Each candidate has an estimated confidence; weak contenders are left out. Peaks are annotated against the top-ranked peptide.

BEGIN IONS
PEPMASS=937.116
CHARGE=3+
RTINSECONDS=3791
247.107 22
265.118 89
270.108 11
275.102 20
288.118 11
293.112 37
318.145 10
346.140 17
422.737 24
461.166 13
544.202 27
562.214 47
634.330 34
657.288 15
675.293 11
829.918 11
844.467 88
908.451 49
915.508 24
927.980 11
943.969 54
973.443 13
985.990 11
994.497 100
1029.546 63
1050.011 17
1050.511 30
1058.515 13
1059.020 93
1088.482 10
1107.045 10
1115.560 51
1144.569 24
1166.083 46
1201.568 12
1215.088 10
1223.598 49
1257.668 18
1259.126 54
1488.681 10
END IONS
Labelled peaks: 265.118 [a2], 270.108 [internal-ADT-H2O], 275.102 [b2-H2O], 288.118 [internal-ADT], 293.112 [b2], 346.140 [b3-H2O], 422.737 [y8++], 461.166 [b4-H2O], 562.214 [b5-H2O], 634.330 [y6], 675.293 [b6-H2O], 844.467 [y8], 908.451 [y17++], 915.508 [y9], 943.969 [y18++], 985.990 [y19-NH3++], 994.497 [y19++], 1029.546 [y10], 1050.011 [y20-H2O++], 1050.511 [y20-NH3++], 1059.020 [y20++], 1107.045 [y21-NH3++], 1115.560 [y21++], 1144.569 [y11], 1166.083 [y22++], 1215.088 [y23-NH3++], 1223.598 [y23++], 1257.668 [y12], 1259.126 [y24++]
Suggested sequence: EYADTLETAGTREDLN[Deamidated]NAPIGTGPFR 98%
Mods: deamidation on N16 | Formula: C120H185N33O45 | Intensity explained: 88% | Observed mass: 2808.326 Da

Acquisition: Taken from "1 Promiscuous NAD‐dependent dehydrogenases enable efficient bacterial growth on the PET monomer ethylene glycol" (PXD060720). Taxon: Paracoccus denitrificans SD1. Experimental condition: material: cells. enzyme=trypsin. Acquisition: HCD on Orbitrap Exploris 480.